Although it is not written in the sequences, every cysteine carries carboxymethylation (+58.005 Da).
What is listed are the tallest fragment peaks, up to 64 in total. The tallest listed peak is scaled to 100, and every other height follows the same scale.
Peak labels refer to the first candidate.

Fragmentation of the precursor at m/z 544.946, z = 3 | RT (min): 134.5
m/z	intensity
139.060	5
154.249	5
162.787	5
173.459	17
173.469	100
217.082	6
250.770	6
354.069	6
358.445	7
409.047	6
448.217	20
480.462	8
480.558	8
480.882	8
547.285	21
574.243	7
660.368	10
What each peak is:
  448.217 y4
  547.285 y5
  660.368 y6
  217.082 b2
Peptide call: SEWGSLLAELVSEGR
Confidence: 90%
PTMs: none
Elemental formula: C71H113N19O25
Explained intensity: 23%
Bond coverage: 4 of 14
Precursor neutral mass: 1631.816 Da
Order not fixed by the main ion series: S1-E2, W3-E9, S12-R15

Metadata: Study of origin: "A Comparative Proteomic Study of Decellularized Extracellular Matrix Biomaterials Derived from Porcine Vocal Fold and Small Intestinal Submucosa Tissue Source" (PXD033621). The sample analysed here came from Sus scrofa. Recorded for this sample: material: vocal fold; treatment: decellularized. Cleavage enzyme: trypsin. The mass spectrometer used for acquisition was Orbitrap Fusion.